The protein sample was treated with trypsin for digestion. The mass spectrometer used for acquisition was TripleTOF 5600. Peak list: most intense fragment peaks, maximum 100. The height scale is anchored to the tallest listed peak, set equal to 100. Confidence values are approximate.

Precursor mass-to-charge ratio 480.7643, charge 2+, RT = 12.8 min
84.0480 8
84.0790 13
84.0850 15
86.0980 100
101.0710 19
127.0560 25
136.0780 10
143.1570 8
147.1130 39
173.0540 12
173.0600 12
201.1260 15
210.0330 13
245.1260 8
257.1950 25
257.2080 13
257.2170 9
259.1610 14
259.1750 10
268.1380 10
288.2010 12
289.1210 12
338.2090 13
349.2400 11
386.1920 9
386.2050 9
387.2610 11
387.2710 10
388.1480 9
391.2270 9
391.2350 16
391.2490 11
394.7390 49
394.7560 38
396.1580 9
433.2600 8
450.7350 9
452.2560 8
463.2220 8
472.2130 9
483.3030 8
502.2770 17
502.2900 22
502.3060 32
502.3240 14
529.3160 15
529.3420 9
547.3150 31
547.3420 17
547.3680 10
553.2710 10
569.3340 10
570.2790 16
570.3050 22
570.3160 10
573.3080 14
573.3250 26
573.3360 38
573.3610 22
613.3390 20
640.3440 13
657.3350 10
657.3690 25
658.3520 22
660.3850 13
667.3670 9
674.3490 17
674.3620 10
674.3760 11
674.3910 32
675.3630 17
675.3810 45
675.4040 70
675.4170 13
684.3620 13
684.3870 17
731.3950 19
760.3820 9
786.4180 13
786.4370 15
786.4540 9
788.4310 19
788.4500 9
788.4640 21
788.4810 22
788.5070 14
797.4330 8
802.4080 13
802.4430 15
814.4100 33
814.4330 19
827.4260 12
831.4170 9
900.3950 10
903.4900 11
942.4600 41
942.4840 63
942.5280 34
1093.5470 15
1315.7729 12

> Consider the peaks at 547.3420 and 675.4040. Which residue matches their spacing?
The distance between the peaks is 128.0620, which fits the residue mass of glutamine (Q), 128.0586.

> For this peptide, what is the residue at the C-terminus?
Lysine (K).

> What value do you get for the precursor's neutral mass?
M = (m/z − 1.00728) × 2 = 959.514 Da.

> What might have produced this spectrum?
GDIQRPFK (prob. 0.99)

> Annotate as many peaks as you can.
86.0980  imm(L/I)
675.4040  y5
394.7390  y6++
147.1130  y1
814.4100  b7
570.3050  b5
788.4810  y6
101.0710  imm(Q)
547.3420  y4
391.2350  y3
173.0540  b2
903.4900  y7
553.2710  b5-NH3
452.2560  y7++

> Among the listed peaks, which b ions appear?
b2, b5 and b7.